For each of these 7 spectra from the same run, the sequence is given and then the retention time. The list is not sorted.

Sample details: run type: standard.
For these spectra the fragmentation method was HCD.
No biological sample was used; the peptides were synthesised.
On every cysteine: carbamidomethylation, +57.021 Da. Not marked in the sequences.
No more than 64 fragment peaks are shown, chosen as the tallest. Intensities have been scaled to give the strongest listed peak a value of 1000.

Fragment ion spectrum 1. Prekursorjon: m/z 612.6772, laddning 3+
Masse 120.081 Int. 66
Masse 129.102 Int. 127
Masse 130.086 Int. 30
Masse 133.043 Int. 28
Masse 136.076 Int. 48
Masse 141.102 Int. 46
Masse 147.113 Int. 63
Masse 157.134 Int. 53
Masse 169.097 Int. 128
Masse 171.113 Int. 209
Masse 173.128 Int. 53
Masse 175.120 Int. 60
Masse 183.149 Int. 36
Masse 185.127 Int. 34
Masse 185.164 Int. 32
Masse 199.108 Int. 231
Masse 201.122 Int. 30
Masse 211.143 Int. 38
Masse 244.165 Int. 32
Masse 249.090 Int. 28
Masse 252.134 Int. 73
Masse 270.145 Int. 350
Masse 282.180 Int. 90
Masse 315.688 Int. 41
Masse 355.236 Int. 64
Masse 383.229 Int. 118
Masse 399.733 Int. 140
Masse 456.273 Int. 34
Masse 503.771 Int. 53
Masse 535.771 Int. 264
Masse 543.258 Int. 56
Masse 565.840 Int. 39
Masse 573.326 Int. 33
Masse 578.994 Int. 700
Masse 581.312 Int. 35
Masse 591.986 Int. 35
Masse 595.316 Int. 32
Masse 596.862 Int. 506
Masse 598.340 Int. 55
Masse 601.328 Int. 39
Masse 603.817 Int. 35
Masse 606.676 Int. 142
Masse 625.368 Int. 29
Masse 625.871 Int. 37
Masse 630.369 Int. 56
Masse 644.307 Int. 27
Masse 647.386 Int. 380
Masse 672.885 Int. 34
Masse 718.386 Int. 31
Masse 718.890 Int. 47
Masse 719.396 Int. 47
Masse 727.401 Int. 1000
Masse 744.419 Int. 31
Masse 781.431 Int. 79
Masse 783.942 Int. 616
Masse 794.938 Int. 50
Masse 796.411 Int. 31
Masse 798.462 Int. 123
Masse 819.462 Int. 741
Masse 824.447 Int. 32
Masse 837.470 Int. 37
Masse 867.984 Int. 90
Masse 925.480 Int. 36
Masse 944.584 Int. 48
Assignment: TPALCTPLALPAPTTRR
Estimated confidence: high
Marked peaks: 133.043 imm. C(cam), 141.102 internal PA-CO, 157.134 internal AL-CO, 169.097 internal PA, 171.113 a(2), 175.120 y(1), 183.149 internal PL-CO, 185.127 internal AL, 199.108 b(2), 211.143 internal PL, 252.134 b(3)-H2O, 270.145 b(3), 282.180 internal PAL, 315.688 y(5)++, 355.236 a(4), 383.229 b(4), 399.733 y(7)++, 456.273 y(8)++, 543.258 b(5), 578.994 y(16)+++, 596.862 y(11)++, 606.676 parent-H2O+++, 630.369 y(5), 644.307 b(6), 647.386 y(12)++, 718.890 y(13)-NH3++, 719.396 y(13)-NH3++ 13C, 727.401 y(13)++, 781.431 y(7)-NH3, 783.942 y(14)++, 798.462 y(7), 819.462 y(15)++, 867.984 y(16)++, 925.480 b(9)
RT (min): 40.1

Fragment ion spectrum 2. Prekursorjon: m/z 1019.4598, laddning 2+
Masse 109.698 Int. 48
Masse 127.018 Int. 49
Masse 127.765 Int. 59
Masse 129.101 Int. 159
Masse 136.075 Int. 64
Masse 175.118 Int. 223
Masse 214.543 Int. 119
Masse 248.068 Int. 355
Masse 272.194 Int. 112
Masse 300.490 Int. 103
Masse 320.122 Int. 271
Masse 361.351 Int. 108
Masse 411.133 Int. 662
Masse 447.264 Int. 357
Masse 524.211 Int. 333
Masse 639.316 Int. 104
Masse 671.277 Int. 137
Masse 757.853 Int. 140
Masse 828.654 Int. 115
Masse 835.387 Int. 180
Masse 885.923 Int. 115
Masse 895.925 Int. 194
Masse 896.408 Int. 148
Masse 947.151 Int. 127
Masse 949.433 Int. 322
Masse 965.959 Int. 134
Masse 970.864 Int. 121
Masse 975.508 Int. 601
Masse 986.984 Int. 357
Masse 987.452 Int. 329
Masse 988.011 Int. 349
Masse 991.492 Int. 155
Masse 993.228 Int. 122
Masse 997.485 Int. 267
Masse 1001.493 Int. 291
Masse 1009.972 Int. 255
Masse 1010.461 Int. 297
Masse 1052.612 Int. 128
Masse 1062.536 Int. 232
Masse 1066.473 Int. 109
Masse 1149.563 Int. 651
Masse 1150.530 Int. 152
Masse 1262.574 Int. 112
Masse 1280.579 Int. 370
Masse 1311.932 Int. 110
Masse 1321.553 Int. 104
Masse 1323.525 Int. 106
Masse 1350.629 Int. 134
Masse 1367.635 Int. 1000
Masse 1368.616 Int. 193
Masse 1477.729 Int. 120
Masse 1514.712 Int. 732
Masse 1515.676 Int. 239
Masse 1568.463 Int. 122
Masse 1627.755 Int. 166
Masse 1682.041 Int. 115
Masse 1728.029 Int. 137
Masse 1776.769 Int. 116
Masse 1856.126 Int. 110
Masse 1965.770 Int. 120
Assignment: SCYLFSMSLNSWDGSKR
Estimated confidence: high
Marked peaks: 136.075 imm. Y, 175.118 y(1), 248.068 b(2), 411.133 b(3), 447.264 y(4), 524.211 b(4), 671.277 b(5), 757.853 y(13)++, 835.387 y(7), 895.925 y(15)++, 949.433 y(8), 1010.461 parent-H2O++, 1062.536 y(9), 1149.563 y(10), 1262.574 y(11)-H2O, 1280.579 y(11), 1350.629 y(12)-NH3, 1367.635 y(12), 1514.712 y(13), 1627.755 y(14)
RT (min): 46.6

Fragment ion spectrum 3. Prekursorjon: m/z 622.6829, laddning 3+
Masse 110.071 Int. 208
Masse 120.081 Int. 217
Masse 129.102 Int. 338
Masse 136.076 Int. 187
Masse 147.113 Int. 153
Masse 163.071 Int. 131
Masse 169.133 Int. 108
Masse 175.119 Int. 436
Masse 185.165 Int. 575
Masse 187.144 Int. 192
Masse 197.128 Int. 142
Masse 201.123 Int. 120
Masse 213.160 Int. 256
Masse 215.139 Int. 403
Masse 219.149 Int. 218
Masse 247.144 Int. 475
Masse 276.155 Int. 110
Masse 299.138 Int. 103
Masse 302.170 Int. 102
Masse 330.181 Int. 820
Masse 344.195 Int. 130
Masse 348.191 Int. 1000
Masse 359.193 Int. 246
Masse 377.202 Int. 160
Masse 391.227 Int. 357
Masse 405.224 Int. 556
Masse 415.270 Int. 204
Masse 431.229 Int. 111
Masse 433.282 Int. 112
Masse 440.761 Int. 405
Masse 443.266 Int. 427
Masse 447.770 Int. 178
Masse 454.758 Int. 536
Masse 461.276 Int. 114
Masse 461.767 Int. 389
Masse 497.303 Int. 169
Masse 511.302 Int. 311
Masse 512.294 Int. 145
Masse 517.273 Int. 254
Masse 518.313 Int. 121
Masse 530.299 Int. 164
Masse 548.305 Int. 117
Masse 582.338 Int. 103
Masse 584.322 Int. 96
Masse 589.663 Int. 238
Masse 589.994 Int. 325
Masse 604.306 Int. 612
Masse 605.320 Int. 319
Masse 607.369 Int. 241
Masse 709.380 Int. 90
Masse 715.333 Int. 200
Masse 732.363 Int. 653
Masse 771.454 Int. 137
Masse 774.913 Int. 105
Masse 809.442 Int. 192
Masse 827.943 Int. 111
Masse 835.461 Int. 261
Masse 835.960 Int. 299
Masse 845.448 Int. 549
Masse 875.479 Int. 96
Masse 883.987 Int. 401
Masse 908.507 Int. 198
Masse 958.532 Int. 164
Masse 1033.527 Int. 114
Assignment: VPFTRGLHLLQSGAVDR
Estimated confidence: high
Marked peaks: 110.071 imm. H, 120.081 imm. F, 169.133 a(2), 175.119 y(1), 197.128 b(2), 344.195 b(3), 405.224 internal FTR, 454.758 b(8)++, 511.302 b(9)++, 517.273 y(5), 584.322 b(5)-NH3, 589.663 y(16)+++, 589.994 y(16)+++ 13C, 604.306 y(6), 715.333 y(7)-NH3, 732.363 y(7), 771.454 b(7), 835.461 y(15)++, 835.960 y(15)++ 13C, 845.448 y(8), 875.479 y(16)-NH3++, 883.987 y(16)++, 908.507 b(8), 958.532 y(9)
RT (min): 37.1

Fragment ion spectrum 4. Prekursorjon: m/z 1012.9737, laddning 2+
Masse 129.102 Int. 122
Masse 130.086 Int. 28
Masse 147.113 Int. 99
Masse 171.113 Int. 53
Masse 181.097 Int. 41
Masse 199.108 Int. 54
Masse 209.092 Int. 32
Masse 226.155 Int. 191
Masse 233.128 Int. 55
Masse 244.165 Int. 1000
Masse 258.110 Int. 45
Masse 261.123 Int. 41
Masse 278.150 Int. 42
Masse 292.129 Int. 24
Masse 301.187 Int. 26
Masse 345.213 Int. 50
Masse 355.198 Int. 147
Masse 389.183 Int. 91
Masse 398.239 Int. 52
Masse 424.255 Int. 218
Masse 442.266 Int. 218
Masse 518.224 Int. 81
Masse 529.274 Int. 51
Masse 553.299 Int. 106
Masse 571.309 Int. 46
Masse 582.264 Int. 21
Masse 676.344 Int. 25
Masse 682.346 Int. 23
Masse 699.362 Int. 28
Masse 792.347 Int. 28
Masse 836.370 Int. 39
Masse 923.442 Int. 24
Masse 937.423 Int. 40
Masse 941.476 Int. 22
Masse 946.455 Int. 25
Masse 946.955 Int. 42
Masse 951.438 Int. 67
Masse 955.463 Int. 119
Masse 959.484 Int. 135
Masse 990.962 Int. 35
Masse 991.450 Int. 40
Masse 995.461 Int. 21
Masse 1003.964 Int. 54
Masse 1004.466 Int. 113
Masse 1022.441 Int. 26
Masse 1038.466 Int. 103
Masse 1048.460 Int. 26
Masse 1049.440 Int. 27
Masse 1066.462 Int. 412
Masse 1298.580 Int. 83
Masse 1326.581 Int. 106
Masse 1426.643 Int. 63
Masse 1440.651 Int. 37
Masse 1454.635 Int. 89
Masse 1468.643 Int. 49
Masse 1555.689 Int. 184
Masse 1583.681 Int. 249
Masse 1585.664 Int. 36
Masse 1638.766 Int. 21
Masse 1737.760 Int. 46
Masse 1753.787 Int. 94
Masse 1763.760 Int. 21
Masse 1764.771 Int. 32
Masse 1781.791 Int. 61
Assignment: DGLSRFCTEPYQEPTPK
Estimated confidence: high
Marked peaks: 129.102 y(1)-H2O, 130.086 y(1)-NH3, 147.113 y(1), 171.113 internal GL, 181.097 internal PT-H2O, 199.108 internal PT, 226.155 y(2)-H2O, 233.128 internal PY-CO, 244.165 y(2), 258.110 internal QE, 261.123 internal PY, 292.129 internal YQ, 345.213 y(3), 389.183 internal PYQ, 424.255 y(4)-H2O, 442.266 y(4), 518.224 internal EPYQ, 529.274 b(5), 553.299 y(5)-H2O, 571.309 y(5), 582.264 b(10)++, 676.344 b(6), 682.346 y(6)-NH3, 699.362 y(6), 792.347 b(13)++, 836.370 b(7), 937.423 b(8), 941.476 y(8)-H2O, 946.455 y(16)-H2O++, 946.955 y(16)-NH3++, 955.463 y(16)++, 959.484 y(8), 1003.964 parent-H2O++, 1004.466 parent-NH3++, 1038.466 a(9), 1048.460 b(9)-H2O, 1049.440 b(9)-NH3, 1066.462 b(9), 1298.580 a(11), 1326.581 b(11), 1426.643 a(12), 1454.635 b(12), 1555.689 a(13), 1583.681 b(13), 1753.787 a(15), 1763.760 b(15)-H2O, 1764.771 b(15)-NH3, 1781.791 b(15)
RT (min): 31.5

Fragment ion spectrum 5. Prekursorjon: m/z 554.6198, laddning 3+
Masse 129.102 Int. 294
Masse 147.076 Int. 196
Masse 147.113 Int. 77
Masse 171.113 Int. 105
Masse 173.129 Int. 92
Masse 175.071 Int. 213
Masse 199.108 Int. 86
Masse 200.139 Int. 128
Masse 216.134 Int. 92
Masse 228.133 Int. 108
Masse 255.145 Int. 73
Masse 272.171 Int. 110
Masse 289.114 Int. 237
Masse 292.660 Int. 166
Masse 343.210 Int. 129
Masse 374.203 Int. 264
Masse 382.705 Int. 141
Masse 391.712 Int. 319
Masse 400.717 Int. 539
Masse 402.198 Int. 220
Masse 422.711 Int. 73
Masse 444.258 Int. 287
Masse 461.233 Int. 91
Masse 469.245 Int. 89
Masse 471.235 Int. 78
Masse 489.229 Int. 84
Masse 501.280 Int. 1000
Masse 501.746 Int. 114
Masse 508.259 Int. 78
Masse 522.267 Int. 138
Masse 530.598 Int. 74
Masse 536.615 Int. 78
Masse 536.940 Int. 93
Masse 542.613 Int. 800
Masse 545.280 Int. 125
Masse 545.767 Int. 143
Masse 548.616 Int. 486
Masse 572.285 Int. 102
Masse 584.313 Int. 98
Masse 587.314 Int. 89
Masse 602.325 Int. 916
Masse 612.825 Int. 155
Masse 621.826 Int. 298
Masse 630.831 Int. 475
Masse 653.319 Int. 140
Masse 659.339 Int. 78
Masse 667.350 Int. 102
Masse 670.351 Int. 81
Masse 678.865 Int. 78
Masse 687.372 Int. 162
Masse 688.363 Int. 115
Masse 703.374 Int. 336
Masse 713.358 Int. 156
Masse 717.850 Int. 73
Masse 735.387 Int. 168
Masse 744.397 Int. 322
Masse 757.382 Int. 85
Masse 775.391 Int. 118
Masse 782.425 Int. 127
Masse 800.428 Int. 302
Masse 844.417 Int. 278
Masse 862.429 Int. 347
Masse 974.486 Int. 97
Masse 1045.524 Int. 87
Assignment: SSNISKASSPTTGTAPR
Estimated confidence: high
Marked peaks: 147.076 a(2), 171.113 internal PT-CO, 175.071 b(2), 199.108 internal PT, 200.139 internal KA, 216.134 internal SK, 228.133 internal NI, 255.145 y(2)-NH3, 272.171 y(2), 289.114 b(3), 292.660 y(6)-H2O++, 343.210 y(3), 374.203 a(4), 391.712 y(8)-H2O++, 400.717 y(8)++, 402.198 b(4), 422.711 b(9)-H2O++, 444.258 y(4), 461.233 a(5), 471.235 b(10)-H2O++, 489.229 b(5), 501.280 y(5), 548.616 parent-H2O+++, 572.285 b(12)-H2O++, 584.313 y(6)-H2O, 587.314 y(12)++, 602.325 y(6), 621.826 y(13)-H2O++, 630.831 y(13)++, 670.351 b(7)-H2O, 678.865 y(14)-NH3++, 687.372 y(14)++, 688.363 b(7), 703.374 y(7), 735.387 y(15)-H2O++, 744.397 y(15)++, 757.382 b(8)-H2O, 775.391 b(8), 782.425 y(8)-H2O, 800.428 y(8), 844.417 b(9)-H2O, 862.429 b(9), 974.486 y(10), 1045.524 y(11)
RT (min): 15.4

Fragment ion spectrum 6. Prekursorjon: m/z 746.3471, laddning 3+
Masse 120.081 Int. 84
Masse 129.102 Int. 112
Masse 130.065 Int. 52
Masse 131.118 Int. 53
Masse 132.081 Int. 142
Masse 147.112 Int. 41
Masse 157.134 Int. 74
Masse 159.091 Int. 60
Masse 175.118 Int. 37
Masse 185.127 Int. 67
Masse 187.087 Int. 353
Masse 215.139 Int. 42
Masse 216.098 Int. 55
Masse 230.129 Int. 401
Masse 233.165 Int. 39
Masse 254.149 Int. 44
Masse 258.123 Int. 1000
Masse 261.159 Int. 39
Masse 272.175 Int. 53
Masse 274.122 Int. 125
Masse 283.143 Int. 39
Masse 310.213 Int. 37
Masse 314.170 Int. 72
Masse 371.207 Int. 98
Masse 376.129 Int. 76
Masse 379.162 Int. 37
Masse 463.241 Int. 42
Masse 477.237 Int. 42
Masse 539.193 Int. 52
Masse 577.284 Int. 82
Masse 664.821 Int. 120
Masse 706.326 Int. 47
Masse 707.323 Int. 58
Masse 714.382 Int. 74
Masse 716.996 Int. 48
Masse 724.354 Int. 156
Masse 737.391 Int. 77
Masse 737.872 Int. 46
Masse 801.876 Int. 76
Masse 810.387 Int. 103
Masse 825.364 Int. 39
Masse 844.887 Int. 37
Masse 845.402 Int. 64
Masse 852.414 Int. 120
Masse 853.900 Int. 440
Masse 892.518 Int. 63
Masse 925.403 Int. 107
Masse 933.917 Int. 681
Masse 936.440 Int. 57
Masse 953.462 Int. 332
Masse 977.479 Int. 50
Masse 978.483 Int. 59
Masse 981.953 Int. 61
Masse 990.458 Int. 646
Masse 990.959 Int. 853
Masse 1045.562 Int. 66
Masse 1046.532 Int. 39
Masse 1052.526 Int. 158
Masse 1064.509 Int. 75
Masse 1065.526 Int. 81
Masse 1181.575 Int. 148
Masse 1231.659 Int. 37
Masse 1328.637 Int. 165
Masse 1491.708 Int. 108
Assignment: AWLCSQYFEVTQFNCRK
Estimated confidence: high
Marked peaks: 120.081 imm. F, 129.102 y(1)-H2O, 147.112 y(1), 159.091 imm. W, 216.098 internal SQ, 230.129 a(2), 258.123 b(2), 274.122 internal LC, 371.207 b(3), 376.129 internal CSQ, 379.162 internal SQY, 463.241 y(3), 477.237 y(7)++, 539.193 internal CSQY, 577.284 y(4), 664.821 y(10)++, 707.323 y(5)-NH3, 724.354 y(5), 801.876 y(12)-NH3++, 810.387 y(12)++, 844.887 y(13)-H2O++, 852.414 y(6), 853.900 y(13)++, 925.403 y(14)-NH3++, 933.917 y(14)++, 936.440 y(7)-NH3, 953.462 y(7), 981.953 y(15)-NH3++, 990.458 y(15)++, 990.959 y(15)++ 13C, 1052.526 y(8), 1181.575 y(9), 1328.637 y(10), 1491.708 y(11)
RT (min): 44.5

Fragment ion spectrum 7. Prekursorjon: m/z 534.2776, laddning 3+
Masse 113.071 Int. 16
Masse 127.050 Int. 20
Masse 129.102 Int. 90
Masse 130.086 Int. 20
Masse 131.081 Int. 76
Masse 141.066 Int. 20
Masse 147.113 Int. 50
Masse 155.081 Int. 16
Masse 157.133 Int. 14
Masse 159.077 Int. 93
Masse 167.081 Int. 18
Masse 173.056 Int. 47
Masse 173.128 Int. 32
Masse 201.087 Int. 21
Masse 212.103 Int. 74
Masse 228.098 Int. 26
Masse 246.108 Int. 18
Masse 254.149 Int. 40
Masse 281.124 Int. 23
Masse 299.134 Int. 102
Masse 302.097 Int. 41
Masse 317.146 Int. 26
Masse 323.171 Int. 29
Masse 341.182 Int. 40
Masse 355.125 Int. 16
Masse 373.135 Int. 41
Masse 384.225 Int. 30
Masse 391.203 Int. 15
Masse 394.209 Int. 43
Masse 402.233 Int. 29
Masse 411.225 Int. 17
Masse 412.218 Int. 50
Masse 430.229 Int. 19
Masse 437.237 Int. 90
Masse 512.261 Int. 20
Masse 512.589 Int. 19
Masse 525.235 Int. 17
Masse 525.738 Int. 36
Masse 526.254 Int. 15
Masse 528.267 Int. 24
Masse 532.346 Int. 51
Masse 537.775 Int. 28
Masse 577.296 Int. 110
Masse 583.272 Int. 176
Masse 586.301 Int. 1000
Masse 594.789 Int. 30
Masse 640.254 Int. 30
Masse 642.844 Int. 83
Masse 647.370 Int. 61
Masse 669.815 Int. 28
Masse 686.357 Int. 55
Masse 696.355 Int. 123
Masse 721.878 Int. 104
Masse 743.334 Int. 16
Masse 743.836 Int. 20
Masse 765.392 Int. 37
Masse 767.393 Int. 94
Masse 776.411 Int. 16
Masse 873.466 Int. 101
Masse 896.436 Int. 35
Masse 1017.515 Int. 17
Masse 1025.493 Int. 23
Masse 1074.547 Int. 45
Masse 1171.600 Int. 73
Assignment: ASASLPGGSPEDGSLKK
Estimated confidence: high
Marked peaks: 129.102 y(1)-H2O, 130.086 y(1)-NH3, 131.081 a(2), 141.066 b(2)-H2O, 147.113 y(1), 155.081 internal PG, 159.077 b(2), 173.056 internal DG, 212.103 b(3)-H2O, 228.098 internal SAS-H2O, 246.108 internal SAS, 299.134 b(4)-H2O, 302.097 internal EDG, 317.146 b(4), 402.233 a(5), 412.218 b(5)-H2O, 430.229 b(5), 437.237 y(8)++, 532.346 y(5), 537.775 y(11)++, 577.296 y(12)-H2O++, 586.301 y(12)++, 642.844 y(13)++, 647.370 y(6), 686.357 y(14)++, 721.878 y(15)++, 765.392 y(16)++, 776.411 y(7), 873.466 y(8), 1017.515 y(10), 1074.547 y(11), 1171.600 y(12)
RT (min): 21.9